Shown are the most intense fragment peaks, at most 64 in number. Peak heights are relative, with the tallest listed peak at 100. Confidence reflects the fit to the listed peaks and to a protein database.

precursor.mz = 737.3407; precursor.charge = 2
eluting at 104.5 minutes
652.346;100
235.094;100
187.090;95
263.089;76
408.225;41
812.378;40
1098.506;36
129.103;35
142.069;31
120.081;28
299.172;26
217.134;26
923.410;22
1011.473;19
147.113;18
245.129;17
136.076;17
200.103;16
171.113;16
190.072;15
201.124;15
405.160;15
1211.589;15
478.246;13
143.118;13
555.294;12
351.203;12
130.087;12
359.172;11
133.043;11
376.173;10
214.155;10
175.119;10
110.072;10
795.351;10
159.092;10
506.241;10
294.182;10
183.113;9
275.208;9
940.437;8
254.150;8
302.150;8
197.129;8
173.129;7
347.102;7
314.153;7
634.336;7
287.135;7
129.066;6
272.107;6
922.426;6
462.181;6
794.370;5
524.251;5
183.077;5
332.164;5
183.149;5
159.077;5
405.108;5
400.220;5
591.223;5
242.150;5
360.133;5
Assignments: 147.11: y(1)+ | 294.18: y(2)+ | 351.20: y(3)+ | 408.23: y(4)+ | 555.29: y(5)+ | 652.35: y(6)+ | 812.38: y(7)+ | 940.44: y(8)+ | 1011.47: y(9)+ | 506.24: y(9)++ | 1098.51: y(10)+ | 1211.59: y(11)+ | 263.09: b(2)+ | 376.17: b(3)+ | 129.10: y(1)-H2O+ | 130.09: y(1)-NH3+ | 795.35: y(7)-NH3+ | 923.41: y(8)-NH3+ | 235.09: a(2)+ | 159.08: internal SA | 173.13: internal LS-CO | 183.11: internal LS-H2O | 200.10: internal AQ | 201.12: internal LS | 217.13: internal PF-CO | 245.13: internal PF | 287.14: internal SAQ | 302.15: internal PFG | 314.15: internal MLS-H2O | 332.16: internal MLS | 359.17: internal PFGG | 360.13: internal AQC[Carbamidomethyl] | 400.22: internal LSAQ | 405.16: internal C[Carbamidomethyl]PF | 462.18: internal C[Carbamidomethyl]PFG | 120.08: imm(F) | 133.04: imm(C(cam))
Hits:
- MMLSAQC[Carbamidomethyl]PFGGFK	secure
Mods: carbamidomethylation on C7; Elemental formula: C65H100N16O17S3; Calculated monoisotopic mass: 1472.6614 Da; Mass error: +3.7 ppm; Cleavages seen: 11 of 12; From protein: Aldehyde dehydrogenase 1A1 (Aldh1a1, P24549); Protein positions: 458-470; Observed mass: 1472.667 Da; Cleavage: one end was not made by the enzyme

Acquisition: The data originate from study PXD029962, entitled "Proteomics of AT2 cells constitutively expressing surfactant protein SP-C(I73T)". In terms of species, the sample is from Mus musculus. Sample conditions: strain: C57BL/6J; material: isolated lung alveolar type 2 cells; genotype: wild type (WT/CreERT). For digestion, trypsin was used. Acquisition: HCD on Q Exactive HF.